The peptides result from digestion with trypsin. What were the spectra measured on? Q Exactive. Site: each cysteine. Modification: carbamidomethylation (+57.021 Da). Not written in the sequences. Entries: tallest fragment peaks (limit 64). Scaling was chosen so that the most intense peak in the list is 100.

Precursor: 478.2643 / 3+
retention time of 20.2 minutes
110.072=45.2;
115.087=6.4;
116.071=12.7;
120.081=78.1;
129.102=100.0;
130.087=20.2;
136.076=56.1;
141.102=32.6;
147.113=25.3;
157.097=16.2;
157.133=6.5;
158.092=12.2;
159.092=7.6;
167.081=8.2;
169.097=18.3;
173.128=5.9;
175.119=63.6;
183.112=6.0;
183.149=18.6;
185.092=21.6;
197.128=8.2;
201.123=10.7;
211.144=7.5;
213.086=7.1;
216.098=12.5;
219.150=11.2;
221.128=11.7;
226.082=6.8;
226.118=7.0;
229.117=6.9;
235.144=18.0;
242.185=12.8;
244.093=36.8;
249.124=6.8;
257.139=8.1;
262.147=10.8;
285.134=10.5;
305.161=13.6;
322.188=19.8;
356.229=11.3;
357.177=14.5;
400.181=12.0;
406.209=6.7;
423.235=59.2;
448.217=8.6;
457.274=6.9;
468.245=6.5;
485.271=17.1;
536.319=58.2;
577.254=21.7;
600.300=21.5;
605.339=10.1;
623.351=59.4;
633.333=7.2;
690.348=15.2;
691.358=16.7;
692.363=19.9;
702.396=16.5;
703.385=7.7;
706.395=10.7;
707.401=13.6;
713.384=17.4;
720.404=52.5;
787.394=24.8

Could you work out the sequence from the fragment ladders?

For the precursor at m/z 478.2643 in charge state 3+, the neutral mass is 1431.771 Da.

y series from the C-terminal end, starting value H2O + H+ (19.018):
y1 175.119: +156.101 = R
y2 322.188: +147.069 = F
y3 423.235: +101.047 = T
y4 536.319: +113.084 = L/I
y5 623.351: +87.032 = S
y6 720.404: +97.053 = P
Between the last y ion and the whole peptide (MH+): 712.37 = an unresolved gap

From a start of one proton (1.007), the b ions read from the N-terminal end:
b2 242.185: +241.178 = possibly K + L/I
b3 356.229: +114.044 = N
b4 485.271: +129.042 = E
b6 713.384: +228.113 = possibly D + L/I, or E + V, or M + P

Putting the steps together: <gap 241.178>NE<gap 228.113>PSLTFR. This is not a full sequence. L stands for leucine or isoleucine, which have the same mass.

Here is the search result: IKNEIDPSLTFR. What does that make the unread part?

241.178: IK, 241.179 by calculation
228.113: ID, 228.111 by calculation
Total: 1431.772 Da calculated, 1431.771 Da from the precursor.

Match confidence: near certain
Assigned peaks: 120.081 immonium F, 175.119 y1, 623.351 y5, 423.235 y3, 536.319 y4, 720.404 y6, 244.093 NE internal, 185.092 PS internal, 322.188 y2, 713.384 b6, 485.271 b4, 702.396 y6-H2O, 157.097 PS-CO internal, 357.177 NEI internal, 305.161 y2-NH3, 242.185 b2, 216.098 NE-CO internal, 158.092 y1-NH3, 221.128 TF-CO internal, 356.229 b3, 201.123 SL internal, 605.339 y5-H2O, 167.081 PS-H2O internal, 213.086 DP internal, 457.274 a4, 229.117 ID internal, 249.124 TF internal, 226.082 NE-H2O internal, 406.209 y3-NH3, 468.245 b4-NH3, 183.112 SL-H2O internal, 173.128 SL-CO internal